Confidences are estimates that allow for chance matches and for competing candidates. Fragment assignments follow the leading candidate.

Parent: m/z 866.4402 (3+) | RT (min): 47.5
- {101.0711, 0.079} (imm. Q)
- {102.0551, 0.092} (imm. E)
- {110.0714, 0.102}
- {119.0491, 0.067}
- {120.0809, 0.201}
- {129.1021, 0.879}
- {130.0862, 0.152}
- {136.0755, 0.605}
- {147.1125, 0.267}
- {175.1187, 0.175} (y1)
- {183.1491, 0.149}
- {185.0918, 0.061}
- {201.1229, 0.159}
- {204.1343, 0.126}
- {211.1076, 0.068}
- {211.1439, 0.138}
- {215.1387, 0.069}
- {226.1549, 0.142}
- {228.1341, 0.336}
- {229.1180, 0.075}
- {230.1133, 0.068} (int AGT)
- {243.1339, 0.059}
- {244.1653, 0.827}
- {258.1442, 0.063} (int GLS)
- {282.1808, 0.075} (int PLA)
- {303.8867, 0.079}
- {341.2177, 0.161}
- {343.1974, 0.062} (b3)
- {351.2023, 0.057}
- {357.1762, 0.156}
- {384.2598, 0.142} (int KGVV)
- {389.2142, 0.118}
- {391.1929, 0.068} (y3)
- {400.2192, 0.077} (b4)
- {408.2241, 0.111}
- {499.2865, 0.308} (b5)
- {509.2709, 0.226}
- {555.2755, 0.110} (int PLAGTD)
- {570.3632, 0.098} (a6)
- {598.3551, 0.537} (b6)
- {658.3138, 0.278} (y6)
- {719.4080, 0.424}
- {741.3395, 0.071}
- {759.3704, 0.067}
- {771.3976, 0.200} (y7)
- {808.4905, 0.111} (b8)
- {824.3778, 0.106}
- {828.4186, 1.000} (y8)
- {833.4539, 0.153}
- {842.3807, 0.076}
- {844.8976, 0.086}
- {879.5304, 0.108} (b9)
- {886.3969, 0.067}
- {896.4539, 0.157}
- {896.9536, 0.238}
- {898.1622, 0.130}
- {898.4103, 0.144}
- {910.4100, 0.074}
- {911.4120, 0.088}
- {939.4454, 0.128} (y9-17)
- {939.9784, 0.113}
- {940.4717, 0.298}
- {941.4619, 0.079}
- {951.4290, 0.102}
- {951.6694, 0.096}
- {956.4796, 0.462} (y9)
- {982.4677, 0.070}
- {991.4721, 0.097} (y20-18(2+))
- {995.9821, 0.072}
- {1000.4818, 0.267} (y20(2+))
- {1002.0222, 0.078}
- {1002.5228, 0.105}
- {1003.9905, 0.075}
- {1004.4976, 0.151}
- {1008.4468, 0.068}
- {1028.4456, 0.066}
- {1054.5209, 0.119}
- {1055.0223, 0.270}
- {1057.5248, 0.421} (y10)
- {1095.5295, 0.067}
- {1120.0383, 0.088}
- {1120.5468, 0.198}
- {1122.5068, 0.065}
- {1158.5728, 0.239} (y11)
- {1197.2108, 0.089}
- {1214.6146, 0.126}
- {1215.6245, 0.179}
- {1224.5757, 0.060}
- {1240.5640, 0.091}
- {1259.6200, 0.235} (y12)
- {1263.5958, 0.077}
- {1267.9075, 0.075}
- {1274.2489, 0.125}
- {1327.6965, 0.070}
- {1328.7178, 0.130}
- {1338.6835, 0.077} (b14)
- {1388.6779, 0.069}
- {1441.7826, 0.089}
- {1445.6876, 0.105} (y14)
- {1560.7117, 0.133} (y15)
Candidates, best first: {"VDKGVVPLAGTDGETTTQGLD[-18.0106]GLSER": "very likely, 85%"}
Elemental formula: C109H181N31O42; Precursor error: +0.3 ppm; Share of listed intensity explained: 35%; Cleavages seen: 17 of 25; Organism: Homo sapiens; Neutral mass: 2596.299 Da; Order not shown by the fragments: V1-K3, P7-L8, G10-T11, G13-E14, D21-L23, S24-E25

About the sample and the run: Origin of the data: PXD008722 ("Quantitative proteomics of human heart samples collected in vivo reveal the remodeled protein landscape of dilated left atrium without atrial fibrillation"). Taxon: Homo sapiens. The sample: material: right atrium biopsy; clinical group: mitral valve regurgitation; fraction: 4. For digestion, trypsin was used. Instrument and fragmentation method: Q Exactive, HCD.